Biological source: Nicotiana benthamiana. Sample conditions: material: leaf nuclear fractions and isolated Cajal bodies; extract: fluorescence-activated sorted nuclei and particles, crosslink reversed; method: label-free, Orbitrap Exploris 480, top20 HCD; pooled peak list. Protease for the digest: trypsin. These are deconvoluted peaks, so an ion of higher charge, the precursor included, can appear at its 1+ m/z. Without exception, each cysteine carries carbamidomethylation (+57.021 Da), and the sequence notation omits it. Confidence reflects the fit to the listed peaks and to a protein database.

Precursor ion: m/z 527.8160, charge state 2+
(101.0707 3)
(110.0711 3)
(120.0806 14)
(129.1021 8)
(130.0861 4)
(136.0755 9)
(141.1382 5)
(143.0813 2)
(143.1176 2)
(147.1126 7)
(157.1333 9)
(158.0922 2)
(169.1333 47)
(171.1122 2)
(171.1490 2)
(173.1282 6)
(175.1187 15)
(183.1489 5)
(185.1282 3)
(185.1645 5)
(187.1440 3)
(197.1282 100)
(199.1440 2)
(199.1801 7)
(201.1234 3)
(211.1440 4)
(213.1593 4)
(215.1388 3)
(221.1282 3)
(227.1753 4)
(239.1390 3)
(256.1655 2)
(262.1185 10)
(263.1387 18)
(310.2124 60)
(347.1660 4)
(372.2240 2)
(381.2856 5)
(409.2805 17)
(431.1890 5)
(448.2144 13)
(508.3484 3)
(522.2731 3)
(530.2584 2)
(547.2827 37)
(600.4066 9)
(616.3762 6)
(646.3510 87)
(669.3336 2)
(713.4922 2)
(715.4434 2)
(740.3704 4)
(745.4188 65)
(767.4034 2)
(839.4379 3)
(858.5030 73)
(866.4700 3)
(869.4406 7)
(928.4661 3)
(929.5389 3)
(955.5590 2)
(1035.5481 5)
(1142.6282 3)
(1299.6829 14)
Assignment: [Delta:H(2)C(2)]-VALVVVTGDR (prob. 85%)
Modifications: an acetaldehyde adduct on the N-terminus | Calculated monoisotopic mass: 1053.6182 Da | Error: -0.8 ppm | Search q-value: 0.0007 | Measured neutral mass: 1053.617 Da | Stretches of unproven order: G8-D9
Interpreted peaks:
  157.1333 int(AL-28)
  158.0922 y1-17
  169.1333 a2
  171.1490 int(VV-28)
  173.1282 int(VT-28)
  175.1187 y1
  185.1282 int(AL)
  185.1645 int(LV-28)
  197.1282 b2
  199.1440 int(VV)
  201.1234 int(VT)
  213.1593 int(LV)
  310.2124 b3
  347.1660 y3
  381.2856 a4
  409.2805 b4
  431.1890 y4-17
  448.2144 y4
  508.3484 b5
  530.2584 y5-17
  547.2827 y5
  646.3510 y6
  745.4188 y7
  858.5030 y8
  929.5389 y9